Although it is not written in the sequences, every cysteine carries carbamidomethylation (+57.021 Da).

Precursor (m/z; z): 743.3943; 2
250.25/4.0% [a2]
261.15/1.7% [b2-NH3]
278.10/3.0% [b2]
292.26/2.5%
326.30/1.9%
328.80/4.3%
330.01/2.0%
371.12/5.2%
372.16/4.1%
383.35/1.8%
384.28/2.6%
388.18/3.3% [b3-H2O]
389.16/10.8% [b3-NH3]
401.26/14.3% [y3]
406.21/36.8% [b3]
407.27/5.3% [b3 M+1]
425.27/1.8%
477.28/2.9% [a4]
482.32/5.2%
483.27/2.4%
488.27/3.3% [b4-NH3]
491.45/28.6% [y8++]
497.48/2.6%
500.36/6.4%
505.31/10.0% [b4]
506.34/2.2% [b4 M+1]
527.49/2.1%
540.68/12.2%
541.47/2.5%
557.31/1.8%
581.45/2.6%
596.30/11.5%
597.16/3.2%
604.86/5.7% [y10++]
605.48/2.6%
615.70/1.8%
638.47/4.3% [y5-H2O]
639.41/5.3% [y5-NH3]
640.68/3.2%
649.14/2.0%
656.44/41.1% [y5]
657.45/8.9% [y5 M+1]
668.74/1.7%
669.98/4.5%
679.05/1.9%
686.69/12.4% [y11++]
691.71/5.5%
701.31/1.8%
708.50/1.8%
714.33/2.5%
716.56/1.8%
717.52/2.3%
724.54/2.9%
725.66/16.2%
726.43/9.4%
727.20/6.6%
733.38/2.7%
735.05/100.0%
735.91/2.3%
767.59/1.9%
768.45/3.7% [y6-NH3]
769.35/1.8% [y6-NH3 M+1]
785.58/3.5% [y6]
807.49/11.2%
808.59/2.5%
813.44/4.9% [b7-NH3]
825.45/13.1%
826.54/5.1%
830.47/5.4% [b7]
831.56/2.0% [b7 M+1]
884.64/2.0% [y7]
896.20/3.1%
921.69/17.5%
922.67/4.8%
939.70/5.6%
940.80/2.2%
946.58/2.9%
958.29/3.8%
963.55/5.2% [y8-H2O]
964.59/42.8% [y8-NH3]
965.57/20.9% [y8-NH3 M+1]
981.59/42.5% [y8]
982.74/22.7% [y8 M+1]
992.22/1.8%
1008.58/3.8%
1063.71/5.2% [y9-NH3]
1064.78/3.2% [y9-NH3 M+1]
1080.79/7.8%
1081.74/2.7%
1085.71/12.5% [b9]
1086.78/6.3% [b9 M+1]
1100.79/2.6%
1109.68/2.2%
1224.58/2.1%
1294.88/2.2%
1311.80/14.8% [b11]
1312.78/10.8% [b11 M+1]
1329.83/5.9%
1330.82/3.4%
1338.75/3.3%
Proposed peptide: NYQVPVEVRPER [near certain, 99%]
Modified residues: none; Monoisotopic mass: 1484.7736 Da; Share of listed intensity explained: 53%; Bond coverage: 9 of 11; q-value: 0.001; Taxon: Bacillus subtilis; Measured neutral mass: 1484.774 Da; Order not shown by the fragments: V8-R9, P10-E11

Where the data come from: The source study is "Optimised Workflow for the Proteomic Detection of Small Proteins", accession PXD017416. The sample was prepared from Bacillus subtilis subsp. subtilis str. 168. Experimental condition: strain: 168 trp+; material: cells (intracellular proteins); extract: Arg-C digest; method: LTQ Orbitrap Elite, CID. Fragmentation was carried out by CID. Low-resolution MS/MS; allow 0.5 m/z on fragment masses.